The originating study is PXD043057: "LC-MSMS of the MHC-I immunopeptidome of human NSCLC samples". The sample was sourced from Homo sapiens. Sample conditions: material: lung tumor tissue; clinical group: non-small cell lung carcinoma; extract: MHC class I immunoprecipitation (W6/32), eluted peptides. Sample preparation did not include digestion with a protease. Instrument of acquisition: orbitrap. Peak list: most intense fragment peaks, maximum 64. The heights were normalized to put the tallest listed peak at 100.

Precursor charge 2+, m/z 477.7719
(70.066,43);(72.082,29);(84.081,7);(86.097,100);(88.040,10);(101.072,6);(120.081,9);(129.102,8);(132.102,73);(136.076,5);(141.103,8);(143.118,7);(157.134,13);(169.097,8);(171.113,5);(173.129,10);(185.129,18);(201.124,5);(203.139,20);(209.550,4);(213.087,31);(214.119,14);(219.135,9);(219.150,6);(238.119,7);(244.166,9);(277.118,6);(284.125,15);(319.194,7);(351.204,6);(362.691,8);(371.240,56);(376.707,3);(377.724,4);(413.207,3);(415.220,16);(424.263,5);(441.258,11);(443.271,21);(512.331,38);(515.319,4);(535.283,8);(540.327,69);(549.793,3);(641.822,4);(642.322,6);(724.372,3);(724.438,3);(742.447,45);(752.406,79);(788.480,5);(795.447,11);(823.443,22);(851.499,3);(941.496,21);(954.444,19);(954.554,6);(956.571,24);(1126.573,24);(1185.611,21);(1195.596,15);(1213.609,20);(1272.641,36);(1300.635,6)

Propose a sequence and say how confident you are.
AVRNVPDAL, very high, 99%

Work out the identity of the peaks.
132.102 -> y1 | 203.139 -> y2 | 415.220 -> y4 | 171.113 -> b2 | 441.258 -> b4 | 540.327 -> b5 | 319.194 -> b6++ | 752.406 -> b7 | 376.707 -> b7++ | 823.443 -> b8 | 185.129 -> y2-H2O | 143.118 -> a2 | 512.331 -> a5 | 795.447 -> a8 | 213.087 -> PD internal | 214.119 -> NV internal | 284.125 -> PDA internal | 70.066 -> immonium P | 72.082 -> immonium V | 86.097 -> immonium L/I | 88.040 -> immonium D

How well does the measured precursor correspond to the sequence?
The theoretical value, m/z 477.7720, yields a relative error of -0.2 ppm.

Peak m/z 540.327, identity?
The peak at m/z 540.327 belongs to b5, i.e. the first 5 residues (AVRNV), charge 1+.